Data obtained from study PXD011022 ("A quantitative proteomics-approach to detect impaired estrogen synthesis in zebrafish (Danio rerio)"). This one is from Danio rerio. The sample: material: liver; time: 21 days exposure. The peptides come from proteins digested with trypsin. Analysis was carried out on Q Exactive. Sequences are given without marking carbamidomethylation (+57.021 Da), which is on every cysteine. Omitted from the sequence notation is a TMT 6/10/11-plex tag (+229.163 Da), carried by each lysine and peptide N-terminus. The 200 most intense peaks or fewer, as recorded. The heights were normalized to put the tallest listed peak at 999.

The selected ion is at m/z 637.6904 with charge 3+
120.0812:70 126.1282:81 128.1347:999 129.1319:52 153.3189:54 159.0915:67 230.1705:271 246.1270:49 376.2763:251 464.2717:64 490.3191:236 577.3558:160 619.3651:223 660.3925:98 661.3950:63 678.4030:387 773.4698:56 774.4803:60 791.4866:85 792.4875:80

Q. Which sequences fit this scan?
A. SFLTLVECLENK 99%

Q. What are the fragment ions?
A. 376.2763 y1 +K, 490.3191 y2 +N, 619.3651 y3 +E, 464.2717 b2 +SF, 577.3558 b3 +L, 678.4030 b4 +T, 791.4866 b5 +L, 660.3925 b4-H2O, 773.4698 b5-H2O, 120.0812 F immonium, 230.1705 whole tag, 126.1282 reporter, 128.1347 reporter, 129.1319 reporter, 661.3950 b4-H2O 13C, 792.4875 b5 13C

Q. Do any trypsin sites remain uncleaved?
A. No site was missed.

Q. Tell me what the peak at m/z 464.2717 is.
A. m/z 464.2717 is b2: the first 2 residues (SF), charge 1+.